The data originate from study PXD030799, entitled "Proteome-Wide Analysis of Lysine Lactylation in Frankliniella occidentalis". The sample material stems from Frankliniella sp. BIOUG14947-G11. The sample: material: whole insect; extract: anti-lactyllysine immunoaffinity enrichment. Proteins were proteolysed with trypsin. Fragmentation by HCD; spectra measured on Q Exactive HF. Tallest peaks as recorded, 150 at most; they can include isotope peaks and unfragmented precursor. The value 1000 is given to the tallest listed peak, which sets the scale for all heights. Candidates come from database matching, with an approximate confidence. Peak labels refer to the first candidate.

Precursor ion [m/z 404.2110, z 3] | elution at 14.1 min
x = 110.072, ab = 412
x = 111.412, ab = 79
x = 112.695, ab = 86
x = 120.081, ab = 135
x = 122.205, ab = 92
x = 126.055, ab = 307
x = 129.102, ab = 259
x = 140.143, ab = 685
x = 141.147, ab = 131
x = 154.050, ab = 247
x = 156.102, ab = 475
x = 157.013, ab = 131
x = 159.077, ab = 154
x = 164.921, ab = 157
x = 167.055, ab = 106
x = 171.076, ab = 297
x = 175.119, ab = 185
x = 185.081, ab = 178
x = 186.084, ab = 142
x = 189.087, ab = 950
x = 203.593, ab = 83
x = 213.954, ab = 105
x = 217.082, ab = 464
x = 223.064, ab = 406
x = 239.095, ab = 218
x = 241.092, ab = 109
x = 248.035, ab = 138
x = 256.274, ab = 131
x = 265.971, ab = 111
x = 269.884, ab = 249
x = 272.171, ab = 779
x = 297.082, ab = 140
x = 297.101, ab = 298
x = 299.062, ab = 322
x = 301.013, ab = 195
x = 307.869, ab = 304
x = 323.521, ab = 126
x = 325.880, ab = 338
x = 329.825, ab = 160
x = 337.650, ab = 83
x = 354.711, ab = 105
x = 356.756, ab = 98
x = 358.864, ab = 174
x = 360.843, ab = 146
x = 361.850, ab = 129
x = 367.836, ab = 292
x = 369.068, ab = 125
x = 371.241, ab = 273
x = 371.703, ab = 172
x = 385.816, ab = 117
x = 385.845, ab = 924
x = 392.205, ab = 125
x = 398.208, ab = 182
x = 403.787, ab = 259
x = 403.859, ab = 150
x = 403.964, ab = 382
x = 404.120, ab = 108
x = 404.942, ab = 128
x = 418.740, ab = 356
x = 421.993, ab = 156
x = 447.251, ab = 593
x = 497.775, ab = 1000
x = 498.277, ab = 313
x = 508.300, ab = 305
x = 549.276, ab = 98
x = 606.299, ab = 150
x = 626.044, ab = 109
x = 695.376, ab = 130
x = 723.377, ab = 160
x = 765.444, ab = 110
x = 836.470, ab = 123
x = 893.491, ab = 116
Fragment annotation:
110.072 immonium H
175.119 y_1
189.087 a_2
217.082 b_2
272.171 y_2
354.711 y_5 2+
371.241 y_3
398.208 precursor-H2O 3+
418.740 y_7 2+
447.251 y_8 2+
497.775 y_9 2+
498.277 y_9 2+ isotope
508.300 y_4
765.444 y_6
836.470 y_7
893.491 y_8
Rank 1: SETGAGK[Lactyl]HVPR
Certainty: 90%
Alternative assignments: none in contention
Backbone bonds with an ion: 9 of 10
Cleavage: one end was not made by the enzyme